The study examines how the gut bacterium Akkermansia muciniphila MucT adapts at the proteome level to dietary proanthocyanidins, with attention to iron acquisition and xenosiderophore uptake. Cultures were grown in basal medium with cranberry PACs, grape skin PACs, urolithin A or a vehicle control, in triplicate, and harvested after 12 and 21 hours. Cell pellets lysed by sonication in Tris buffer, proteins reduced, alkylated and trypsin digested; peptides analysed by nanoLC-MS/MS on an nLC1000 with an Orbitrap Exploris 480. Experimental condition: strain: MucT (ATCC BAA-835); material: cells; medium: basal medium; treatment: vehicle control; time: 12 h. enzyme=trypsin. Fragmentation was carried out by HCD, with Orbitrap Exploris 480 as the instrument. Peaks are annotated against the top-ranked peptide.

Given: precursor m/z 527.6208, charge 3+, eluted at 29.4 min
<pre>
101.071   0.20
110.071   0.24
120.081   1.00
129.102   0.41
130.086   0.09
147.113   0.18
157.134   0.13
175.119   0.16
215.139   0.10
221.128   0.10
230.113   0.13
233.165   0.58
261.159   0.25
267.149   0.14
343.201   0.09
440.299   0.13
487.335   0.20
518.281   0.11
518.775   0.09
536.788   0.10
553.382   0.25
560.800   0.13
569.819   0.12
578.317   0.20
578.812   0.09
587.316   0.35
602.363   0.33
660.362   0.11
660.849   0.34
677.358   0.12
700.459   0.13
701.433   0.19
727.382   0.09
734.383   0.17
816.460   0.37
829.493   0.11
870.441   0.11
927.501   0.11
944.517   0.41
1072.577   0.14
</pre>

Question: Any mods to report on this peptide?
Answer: None to report.

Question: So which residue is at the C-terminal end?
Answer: R, arginine.

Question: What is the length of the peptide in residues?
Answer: The peptide has 13 residues.

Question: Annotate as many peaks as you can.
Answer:
175.119 y1 +R
487.335 y4 +ALK
602.363 y5 +D
701.433 y6 +V
816.460 y7 +D
944.517 y8 +Q
1072.577 y9 +Q
536.788 y9++
587.316 y10++ +T
660.849 y11++ +F
734.383 y12++ +F
261.159 b2 +IF
233.165 a2
230.113 int(TQ)
101.071 imm. Q
120.081 imm. F

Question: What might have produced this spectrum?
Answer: {"IFFTQQDVDALKR": "confident"}

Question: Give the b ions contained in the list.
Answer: b2.

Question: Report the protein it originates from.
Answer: Carboxyl-terminal protease (Amuc_1631, B2UM07), residues 83 to 95.

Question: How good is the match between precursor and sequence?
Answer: m/z calculated: 527.6192. Resulting error: +3.0 ppm.

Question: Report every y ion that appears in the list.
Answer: y1, y4, y5, y6, y7, y8, y9, y10, y11 and y12.